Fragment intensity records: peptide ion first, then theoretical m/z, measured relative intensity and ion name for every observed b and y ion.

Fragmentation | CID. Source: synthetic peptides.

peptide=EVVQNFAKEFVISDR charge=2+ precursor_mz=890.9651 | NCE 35
[1064.573,999] (y9)
[717.357,699] (b6)
[776.910,659] (y13++)
[727.375,529] (y12++)
[1325.685,519] (y11)
[865.441,470] (y7)
[993.536,450] (y8)
[1211.642,440] (y10)
[826.444,370] (y14++)
[589.330,230] (y5)
[803.909,230] (b14++)
[490.262,210] (y4)
[702.880,210] (b12++)
[377.178,170] (y3)
[916.489,170] (b8)
[1453.743,170] (y12)
[663.346,140] (y11++)
[736.399,140] (y6)
[788.394,140] (b7)
[570.288,110] (b5)
[1192.600,100] (b10)
[532.790,90] (y9++)
[606.325,90] (y10++)
[646.338,80] (b11++)
[746.396,70] (b13++)
[328.187,60] (b3)
[456.245,50] (b4)
[1552.812,50] (y13)
[458.748,30] (b8++)
[497.272,30] (y8++)
[1045.531,30] (b9)
[290.146,20] (y2)
[433.224,20] (y7++)
[523.269,20] (b9++)
[596.803,20] (b10++)
[1291.668,20] (b11)
[1606.811,10] (b14)

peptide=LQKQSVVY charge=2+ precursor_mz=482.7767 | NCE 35
[783.472,999] (b7)
[392.240,930] (b7++)
[182.081,833] (y1)
[723.404,721] (y6)
[684.404,513] (b6)
[281.150,486] (y2)
[242.150,278] (b2)
[426.235,208] (y7++)
[467.250,125] (y4)
[370.245,97] (b3)
[595.309,83] (y5)
[342.706,69] (b6++)
[585.336,69] (b5)
[293.171,55] (b5++)
[498.303,55] (b4)
[851.462,55] (y7)
[362.205,42] (y6++)
[380.218,42] (y3)

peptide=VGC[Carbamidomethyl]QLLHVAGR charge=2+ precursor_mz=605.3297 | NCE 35
[539.305,999] (y5)
[652.389,629] (y6)
[555.795,569] (y10++)
[527.285,470] (y9++)
[402.246,420] (y4)
[907.482,370] (b8)
[765.473,360] (y7)
[808.413,350] (b7)
[303.178,300] (y3)
[893.532,220] (y8)
[978.519,180] (b9)
[558.270,130] (b5)
[671.354,120] (b6)
[232.140,100] (y2)
[317.128,90] (b3)
[518.274,90] (b10++)
[445.186,60] (b4)
[447.269,50] (y8++)
[1035.540,50] (b10)
[489.763,40] (b9++)
[175.119,20] (y1)
[383.240,20] (y7++)
[1053.562,20] (y9)
[1110.584,20] (y10)

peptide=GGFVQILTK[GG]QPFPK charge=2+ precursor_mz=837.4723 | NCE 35
[1072.615,999] (y8)
[959.531,919] (y7)
[780.451,589] (y12++)
[1186.658,579] (b10)
[488.287,549] (y4)
[858.483,519] (y6)
[1185.699,430] (y9)
[1058.599,370] (b9)
[715.414,340] (b7)
[602.330,320] (b6)
[1430.779,320] (b12)
[816.461,270] (b8)
[616.345,230] (y5)
[706.917,190] (y11++)
[489.246,180] (b5)
[1313.758,180] (y10)
[244.166,170] (y2)
[715.893,140] (b12++)
[808.962,140] (y13++)
[361.187,110] (b4)
[657.382,80] (y10++)
[764.420,70] (b13++)
[262.119,60] (b3)
[391.234,60] (y3)
[593.353,50] (y9++)
[536.811,40] (y8++)
[1412.826,40] (y11)
[480.269,30] (y7++)
[642.359,30] (b11++)
[1283.711,30] (b11)
[1527.832,20] (b13)

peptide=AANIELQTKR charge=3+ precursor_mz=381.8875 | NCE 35
[501.291,999] (y8++)
[444.269,100] (y7++)
[536.809,100] (y9++)
[143.081,60] (b2)
[323.206,50] (y5++)
[370.208,50] (b4)
[387.727,40] (y6++)
[175.119,20] (y1)
[257.124,20] (b3)

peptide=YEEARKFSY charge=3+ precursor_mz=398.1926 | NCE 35
[515.254,999] (y8++)
[450.732,809] (y7++)
[386.211,759] (y6++)
[506.248,529] (b8++)
[293.113,190] (b2)
[389.198,150] (b6++)
[182.081,80] (y1)
[422.156,50] (b3)
[416.182,30] (y3)
[269.113,20] (y2)
[350.692,20] (y5++)
[462.732,20] (b7++)
[493.193,20] (b4)
[325.151,10] (b5++)

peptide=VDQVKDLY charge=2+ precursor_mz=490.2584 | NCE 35
[798.436,999] (b7)
[182.081,519] (y1)
[765.414,430] (y6)
[538.287,390] (y4)
[637.356,370] (y5)
[383.211,270] (y6++)
[343.161,240] (b3)
[215.103,230] (b2)
[442.230,190] (b4)
[880.441,130] (y7)
[685.352,90] (b6)
[399.721,80] (b7++)
[295.165,50] (y2)
[410.192,30] (y3)
[440.724,30] (y7++)
[570.325,30] (b5)

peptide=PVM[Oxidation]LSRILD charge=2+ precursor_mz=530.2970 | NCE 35
[463.778,999] (b8++)
[863.466,729] (y7)
[407.236,529] (b7++)
[716.430,470] (y6)
[813.465,360] (b7)
[350.694,300] (b6++)
[603.346,290] (y5)
[344.164,260] (b3)
[197.128,170] (b2)
[700.381,130] (b6)
[481.771,110] (y8++)
[457.248,90] (b4)
[432.236,80] (y7++)
[962.534,80] (y8)
[247.129,70] (y2)
[516.314,70] (y4)
[926.549,30] (b8)
[360.213,20] (y3)
[544.280,20] (b5)

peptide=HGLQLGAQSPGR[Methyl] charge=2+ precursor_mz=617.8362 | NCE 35
[686.358,999] (y7)
[549.314,619] (b5)
[799.442,599] (y8)
[1040.585,539] (y10)
[1097.606,470] (y11)
[927.501,460] (y9)
[558.299,410] (y5)
[436.230,390] (b4)
[606.336,370] (b6)
[430.241,300] (y4)
[343.209,230] (y3)
[892.464,220] (b9)
[308.172,200] (b3)
[677.373,190] (b7)
[520.796,180] (y10++)
[629.337,180] (y6)
[195.088,170] (b2)
[805.432,160] (b8)
[523.773,100] (b11++)
[189.135,90] (y1)
[343.683,90] (y7++)
[303.672,80] (b6++)
[1046.538,80] (b11)
[446.735,70] (b9++)
[246.156,60] (y2)
[400.225,60] (y8++)
[464.254,60] (y9++)
[315.172,40] (y6++)
[339.190,40] (b7++)
[403.219,40] (b8++)
[495.262,40] (b10++)
[989.516,40] (b10)

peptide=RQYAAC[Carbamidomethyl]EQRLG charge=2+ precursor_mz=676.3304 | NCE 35
[473.283,999] (y4)
[879.378,889] (b7)
[582.272,779] (b9++)
[590.305,280] (b5)
[1195.552,200] (y10)
[638.814,160] (b10++)
[1067.494,160] (y9)
[750.335,150] (b6)
[519.267,120] (b4)
[1007.436,120] (b8)
[904.431,100] (y8)
[285.167,70] (b2)
[448.230,60] (b3)
[762.356,60] (y6)
[833.393,60] (y7)
[602.326,50] (y5)
[504.222,40] (b8++)
[345.224,30] (y3)
[440.193,30] (b7++)
[598.280,30] (y10++)
[534.251,20] (y9++)
[381.682,10] (y6++)

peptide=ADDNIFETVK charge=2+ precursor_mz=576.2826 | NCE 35
[623.340,999] (y5)
[529.225,430] (b5)
[476.271,250] (y4)
[965.494,210] (y8)
[736.424,160] (y6)
[347.229,140] (y3)
[850.467,100] (y7)
[676.294,70] (b6)
[416.141,60] (b4)
[483.251,60] (y8++)
[805.336,60] (b7)
[1005.452,50] (b9)
[187.071,40] (b2)
[302.098,40] (b3)
[246.181,30] (y2)
[540.764,30] (y9++)
[906.384,20] (b8)
[1080.521,10] (y9)